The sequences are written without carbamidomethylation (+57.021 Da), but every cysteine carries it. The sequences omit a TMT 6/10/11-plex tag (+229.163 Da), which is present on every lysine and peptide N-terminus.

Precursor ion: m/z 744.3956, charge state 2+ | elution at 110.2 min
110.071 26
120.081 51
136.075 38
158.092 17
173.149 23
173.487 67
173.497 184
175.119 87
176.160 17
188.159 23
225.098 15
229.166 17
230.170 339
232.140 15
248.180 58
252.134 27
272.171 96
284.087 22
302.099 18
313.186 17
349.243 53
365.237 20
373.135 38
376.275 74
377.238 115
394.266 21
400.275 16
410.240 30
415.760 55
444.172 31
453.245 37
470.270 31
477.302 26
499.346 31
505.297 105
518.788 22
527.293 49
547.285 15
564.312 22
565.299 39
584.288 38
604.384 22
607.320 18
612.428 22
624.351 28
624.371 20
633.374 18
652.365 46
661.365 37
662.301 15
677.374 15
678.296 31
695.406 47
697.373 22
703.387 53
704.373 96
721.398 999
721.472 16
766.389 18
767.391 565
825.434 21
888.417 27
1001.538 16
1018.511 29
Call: FQFDPPGPPTR, probability 99%
Elemental formula: C67[13C]4H103N16[15N]O18
Calculated mass: 1486.7772 Da
Precursor error: -0.3 ppm
Explained intensity: 67%
Cleavages seen: 8 of 10
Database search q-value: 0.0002
Neutral mass: 1486.777 Da
Peak identities:
mz,ion
721.398,y7+
767.391,b4+
230.170,whole tag
377.238,b1+
505.297,b2+
704.373,y7-NH3+
175.119,y1+
349.243,a1+
703.387,y7-H2O+
120.081,F immonium
527.293,y5+
652.365,b3+
453.245,y4-NH3+
470.270,y4+
1018.511,b7+
624.351,y6+
252.134,internal PPG
477.302,a2+
624.371,a3+
607.320,y6-NH3+
158.092,y1-NH3+
547.285,internal PPGPPT
Likely also present: M[+15.9949]EGDLNEMEIQLSHANR, 3+, precursor 744.69. Ions: y5+ 584.288, b4+ 678.296, y6+ 697.373, y7+ 825.434

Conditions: Material from Sus scrofa domesticus was analysed. Experimental condition: strain: Large White; material: myocardial tissue. The proteins underwent trypsin digestion. Fragmentation by HCD; spectra measured on Orbitrap Fusion.